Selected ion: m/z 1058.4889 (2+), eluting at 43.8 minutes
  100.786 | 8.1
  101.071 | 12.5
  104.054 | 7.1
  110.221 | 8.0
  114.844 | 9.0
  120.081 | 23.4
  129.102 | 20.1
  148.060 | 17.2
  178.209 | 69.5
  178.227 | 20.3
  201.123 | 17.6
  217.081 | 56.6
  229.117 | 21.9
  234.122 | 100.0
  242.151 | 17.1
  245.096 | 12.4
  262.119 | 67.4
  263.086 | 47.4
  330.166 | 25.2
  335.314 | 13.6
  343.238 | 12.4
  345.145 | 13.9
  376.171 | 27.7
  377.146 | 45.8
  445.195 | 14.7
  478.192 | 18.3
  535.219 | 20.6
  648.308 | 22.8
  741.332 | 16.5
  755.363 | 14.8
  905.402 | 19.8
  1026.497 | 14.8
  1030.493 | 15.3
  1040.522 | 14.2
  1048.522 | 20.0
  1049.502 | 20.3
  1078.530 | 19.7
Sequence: NFDTGLQEYKSLQSELDE
Confidence in the match: 99%
Elemental formula: C91H138N22O36 | Monoisotopic mass: 2114.9644 Da | Backbone bonds with an ion: 10 of 17 | Measured neutral mass: 2114.963 Da
Peak identities: 101.07 (imm Q) | 120.08 (imm F) | 148.06 (y1) | 201.12 (internal SL) | 217.08 (internal DT) | 229.12 (internal LD) | 234.12 (a2) | 242.15 (internal LQ) | 245.10 (b2-NH3) | 262.12 (b2) | 263.09 (y2) | 330.17 (internal SEL) | 345.15 (internal QSE) | 376.17 (y3) | 377.15 (b3) | 445.20 (internal SELD) | 478.19 (b4) | 535.22 (b5) | 648.31 (b6) | 905.40 (b8) | 1030.49 (y9-H2O) | 1048.52 (y9) | 1049.50 (parent-H2O(2+))

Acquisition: Recorded for this sample: run type: standard; material: synthetic tryptic peptide pool. The peptide ions were fragmented by HCD; the mass spectrometer was Orbitrap Fusion ETD. Origin: chemical peptide synthesis.